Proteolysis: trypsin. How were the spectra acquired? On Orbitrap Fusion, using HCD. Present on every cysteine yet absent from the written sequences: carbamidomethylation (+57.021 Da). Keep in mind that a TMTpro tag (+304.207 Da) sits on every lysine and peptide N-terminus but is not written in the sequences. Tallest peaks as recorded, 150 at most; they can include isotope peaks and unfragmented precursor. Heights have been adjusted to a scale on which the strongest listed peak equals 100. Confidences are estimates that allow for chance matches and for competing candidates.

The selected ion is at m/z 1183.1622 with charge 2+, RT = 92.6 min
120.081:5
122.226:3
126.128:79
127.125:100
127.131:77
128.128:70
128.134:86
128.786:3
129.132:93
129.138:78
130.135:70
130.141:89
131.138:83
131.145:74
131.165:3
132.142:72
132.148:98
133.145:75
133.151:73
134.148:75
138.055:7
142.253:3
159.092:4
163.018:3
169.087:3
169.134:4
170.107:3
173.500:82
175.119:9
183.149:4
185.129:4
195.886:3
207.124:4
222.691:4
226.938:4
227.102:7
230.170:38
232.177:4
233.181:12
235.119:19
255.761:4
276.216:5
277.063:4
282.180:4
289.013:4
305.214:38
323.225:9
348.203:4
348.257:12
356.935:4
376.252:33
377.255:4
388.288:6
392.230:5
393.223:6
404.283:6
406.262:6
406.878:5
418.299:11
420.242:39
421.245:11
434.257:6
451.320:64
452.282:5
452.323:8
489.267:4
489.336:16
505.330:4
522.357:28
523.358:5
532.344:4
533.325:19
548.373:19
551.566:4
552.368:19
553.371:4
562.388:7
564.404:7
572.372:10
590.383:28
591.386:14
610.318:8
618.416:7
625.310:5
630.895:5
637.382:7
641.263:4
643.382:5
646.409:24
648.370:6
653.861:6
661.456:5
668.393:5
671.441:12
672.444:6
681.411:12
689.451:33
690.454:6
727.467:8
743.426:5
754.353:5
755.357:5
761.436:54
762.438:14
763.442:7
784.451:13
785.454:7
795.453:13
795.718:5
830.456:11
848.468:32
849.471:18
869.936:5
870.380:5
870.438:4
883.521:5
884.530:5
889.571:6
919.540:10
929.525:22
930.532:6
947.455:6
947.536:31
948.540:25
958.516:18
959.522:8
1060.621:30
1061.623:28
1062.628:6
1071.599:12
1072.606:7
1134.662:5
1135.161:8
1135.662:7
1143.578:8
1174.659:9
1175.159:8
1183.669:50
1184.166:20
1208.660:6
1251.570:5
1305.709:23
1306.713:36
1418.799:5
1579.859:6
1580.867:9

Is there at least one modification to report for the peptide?
The answer is no.

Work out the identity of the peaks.
126.13 reporter
127.13 reporter
127.13 reporter
128.13 reporter
128.13 reporter
129.13 reporter
129.14 reporter
130.14 reporter
130.14 reporter
131.14 reporter
131.15 reporter
132.14 reporter
132.15 reporter
133.15 reporter
133.15 reporter
134.15 reporter
305.21 intact tag
348.20 int LPH
420.24 b(1)
421.25 b(1) isotope
451.32 y(1)
452.32 y(1) isotope
505.33 a(2)
533.33 b(2)
552.37 y(2)
553.37 y(2) isotope
618.42 a(3)
625.31 int PHLYN
646.41 b(3)
681.41 y(3)
743.43 b(4)-H2O
754.35 int PHLYNE
755.36 int PHLYNE isotope
761.44 b(4)
762.44 b(4) isotope
763.44 b(4) 2nd isotope
795.45 y(4)
830.46 b(5)-H2O
848.47 b(5)
849.47 b(5) isotope
919.54 a(6)
929.53 b(6)-H2O
930.53 b(6)-H2O isotope
947.54 b(6)
948.54 b(6) isotope
958.52 y(5)
959.52 y(5) isotope
1060.62 b(7)
1061.62 b(7) isotope
1062.63 b(7) 2nd isotope
1071.60 y(6)
1072.61 y(6) isotope
1174.66 prec-NH3++
1175.16 prec-NH3++ isotope
1208.66 y(7)
1305.71 y(8)
1418.80 y(9)

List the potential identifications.
DLLDSVLPHLYNETK
Estimated confidence: secure

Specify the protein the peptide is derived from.
Cullin-associated NEDD8-dissociated protein 1 (Cand1, P97536), residues 1043 to 1057.

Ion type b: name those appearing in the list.
b1, b2, b3, b4, b5, b6 and b7.

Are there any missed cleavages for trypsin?
None present.